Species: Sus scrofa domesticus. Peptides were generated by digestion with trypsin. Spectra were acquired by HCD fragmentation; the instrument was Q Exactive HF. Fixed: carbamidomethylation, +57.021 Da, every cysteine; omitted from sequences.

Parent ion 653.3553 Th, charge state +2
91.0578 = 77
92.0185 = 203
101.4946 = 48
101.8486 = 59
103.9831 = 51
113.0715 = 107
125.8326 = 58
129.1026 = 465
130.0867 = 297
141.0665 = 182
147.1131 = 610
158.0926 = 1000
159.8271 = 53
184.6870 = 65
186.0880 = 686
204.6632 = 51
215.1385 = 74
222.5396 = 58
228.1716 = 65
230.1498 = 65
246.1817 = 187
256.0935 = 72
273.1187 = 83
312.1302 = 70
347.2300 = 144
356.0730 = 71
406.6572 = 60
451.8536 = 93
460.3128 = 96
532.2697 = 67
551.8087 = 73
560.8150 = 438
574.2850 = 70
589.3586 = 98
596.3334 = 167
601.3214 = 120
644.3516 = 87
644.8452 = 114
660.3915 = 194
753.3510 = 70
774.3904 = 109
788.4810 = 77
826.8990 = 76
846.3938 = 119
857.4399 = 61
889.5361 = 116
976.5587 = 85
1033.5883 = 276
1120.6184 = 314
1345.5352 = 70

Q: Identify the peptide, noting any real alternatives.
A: NASGSTKAEITVK
Match probability: 0.99

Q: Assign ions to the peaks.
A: 147.1131 is y1 +K, 246.1817 is y2 +V, 347.2300 is y3 +T, 460.3128 is y4 +I, 589.3586 is y5 +E, 660.3915 is y6 +A, 788.4810 is y7 +K, 889.5361 is y8 +T, 976.5587 is y9 +S, 1033.5883 is y10 +G, 1120.6184 is y11 +S, 560.8150 is y11++, 596.3334 is y12++ +A, 186.0880 is b2 +NA, 273.1187 is b3 +S, 846.3938 is b9, 129.1026 is y1-H2O, 130.0867 is y1-NH3, 228.1716 is y2-H2O, 551.8087 is y11-H2O++, 256.0935 is b3-NH3, 312.1302 is b4-H2O, 158.0926 is a2, 644.3516 is prec-H2O++, 644.8452 is prec-NH3++, 215.1385 is internal-IT, 230.1498 is internal-TK

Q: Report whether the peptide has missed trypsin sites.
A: Missed cleavage count: 1; located after K7.

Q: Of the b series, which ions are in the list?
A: b2, b3 and b9.

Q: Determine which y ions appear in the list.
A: y1, y2, y3, y4, y5, y6, y7, y8, y9, y10, y11 and y12.